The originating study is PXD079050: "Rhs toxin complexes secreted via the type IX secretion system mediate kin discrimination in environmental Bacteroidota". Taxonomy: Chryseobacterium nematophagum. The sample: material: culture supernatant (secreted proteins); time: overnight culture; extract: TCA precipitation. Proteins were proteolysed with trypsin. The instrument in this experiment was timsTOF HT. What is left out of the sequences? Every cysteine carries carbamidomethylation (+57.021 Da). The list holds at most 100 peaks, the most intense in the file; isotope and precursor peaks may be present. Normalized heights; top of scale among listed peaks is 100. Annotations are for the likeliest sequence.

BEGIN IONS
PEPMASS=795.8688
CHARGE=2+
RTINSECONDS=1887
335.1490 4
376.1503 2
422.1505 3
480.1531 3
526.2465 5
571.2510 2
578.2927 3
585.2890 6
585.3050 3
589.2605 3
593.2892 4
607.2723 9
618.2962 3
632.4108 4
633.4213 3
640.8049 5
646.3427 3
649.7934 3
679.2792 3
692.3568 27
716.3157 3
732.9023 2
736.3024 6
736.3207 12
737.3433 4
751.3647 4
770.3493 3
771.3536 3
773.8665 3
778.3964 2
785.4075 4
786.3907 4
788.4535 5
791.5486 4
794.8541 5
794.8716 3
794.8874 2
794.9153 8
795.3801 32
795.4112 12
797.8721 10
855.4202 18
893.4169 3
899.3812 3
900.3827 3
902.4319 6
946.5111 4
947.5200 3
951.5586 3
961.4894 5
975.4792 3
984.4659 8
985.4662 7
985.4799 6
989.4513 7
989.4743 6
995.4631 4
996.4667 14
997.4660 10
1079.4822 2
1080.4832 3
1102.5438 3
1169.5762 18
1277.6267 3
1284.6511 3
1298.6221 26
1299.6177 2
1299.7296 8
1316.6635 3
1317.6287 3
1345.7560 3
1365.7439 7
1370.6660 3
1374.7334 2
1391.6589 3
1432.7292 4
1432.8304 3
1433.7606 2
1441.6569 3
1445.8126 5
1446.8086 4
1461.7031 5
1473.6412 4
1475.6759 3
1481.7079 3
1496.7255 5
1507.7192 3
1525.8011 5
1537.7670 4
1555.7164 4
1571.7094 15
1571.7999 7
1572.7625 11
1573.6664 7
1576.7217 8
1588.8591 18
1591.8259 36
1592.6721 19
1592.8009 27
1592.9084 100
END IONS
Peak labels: y2 at 335.15, y5 at 692.36, y6 at 855.42, y7 at 984.47, y9 at 1169.58, y9^2 at 585.29, y10 at 1298.62, b3 at 422.15, b5 at 607.27, b6 at 736.32, b7 at 899.38, y10-18^2 at 640.80, b5-18 at 589.26, b7 iso1 at 900.38, y7 iso1 at 985.47, y10 iso1 at 1299.62
Proposed sequence: YEEGKEYPIFCR
Confidence: near certain
Lower-ranked matches: none in contention
Mods: only the fixed ones; Chemical formula: C72H103N17O22S; Calculated mass: 1589.7184 Da; Precursor mass error: +2.9 ppm; Matched intensity: 21%; Cleavages seen: 6 of 11; Precursor neutral mass: 1589.723 Da; Order not fixed by the main ion series: Y1-E2, G4-K5, P8-F10, C11-R12